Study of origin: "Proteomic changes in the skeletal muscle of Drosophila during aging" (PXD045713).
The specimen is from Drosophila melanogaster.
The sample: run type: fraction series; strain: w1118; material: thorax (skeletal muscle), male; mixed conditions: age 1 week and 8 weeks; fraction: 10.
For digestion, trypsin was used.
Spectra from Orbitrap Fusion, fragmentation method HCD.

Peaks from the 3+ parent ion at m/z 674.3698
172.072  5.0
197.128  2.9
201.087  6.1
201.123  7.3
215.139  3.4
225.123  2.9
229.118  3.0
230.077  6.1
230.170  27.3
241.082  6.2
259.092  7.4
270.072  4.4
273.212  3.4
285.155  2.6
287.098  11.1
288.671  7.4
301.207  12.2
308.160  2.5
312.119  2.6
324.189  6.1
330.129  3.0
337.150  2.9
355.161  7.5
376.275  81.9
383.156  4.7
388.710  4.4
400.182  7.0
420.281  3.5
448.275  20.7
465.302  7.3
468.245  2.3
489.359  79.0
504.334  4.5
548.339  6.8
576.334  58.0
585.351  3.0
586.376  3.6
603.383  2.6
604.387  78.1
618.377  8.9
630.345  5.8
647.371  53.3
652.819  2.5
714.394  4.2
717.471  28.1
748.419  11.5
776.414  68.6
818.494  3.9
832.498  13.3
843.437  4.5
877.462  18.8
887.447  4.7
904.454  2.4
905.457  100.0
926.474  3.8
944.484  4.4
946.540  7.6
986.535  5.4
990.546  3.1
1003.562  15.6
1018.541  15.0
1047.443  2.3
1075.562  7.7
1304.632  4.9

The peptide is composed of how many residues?
14 amino acid residues.

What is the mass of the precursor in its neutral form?
Taking the proton mass 1.00728 off the m/z and then multiplying by 3 gives 2020.088 Da.

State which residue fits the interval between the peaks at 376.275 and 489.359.
The residue mass of leucine or isoleucine (L/I) is 113.084, which matches the gap of 113.084.

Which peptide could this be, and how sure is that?
(tmt)-AFQAEELGNDLDIK(tmt) (0.99)

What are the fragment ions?
376.275 y1 | 489.359 y2 | 604.387 y3 | 717.471 y4 | 832.498 y5 | 946.540 y6 | 1003.562 y7 | 301.207 b1 | 448.275 b2 | 576.334 b3 | 647.371 b4 | 776.414 b5 | 905.457 b6 | 1018.541 b7 | 1075.562 b8 | 1304.632 b10 | 586.376 y3-H2O | 986.535 y7-NH3 | 630.345 b4-NH3 | 887.447 b6-H2O | 273.212 a1 | 420.281 a2 | 548.339 a3 | 748.419 a5 | 877.462 a6 | 990.546 a7 | 172.072 int. GN | 201.087 int. AE | 201.123 int. DL-CO | 229.118 int. DL | 230.077 int. ND | 241.082 int. EE-H2O | 259.092 int. EE | 285.155 int. LGN | 287.098 int. GND | 312.119 int. AEE-H2O | 330.129 int. AEE | 400.182 int. LGND | 230.170 tag ion

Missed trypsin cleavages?
It has none.

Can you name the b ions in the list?
b1, b2, b3, b4, b5, b6, b7, b8 and b10.

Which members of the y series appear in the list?
y1, y2, y3, y4, y5, y6 and y7.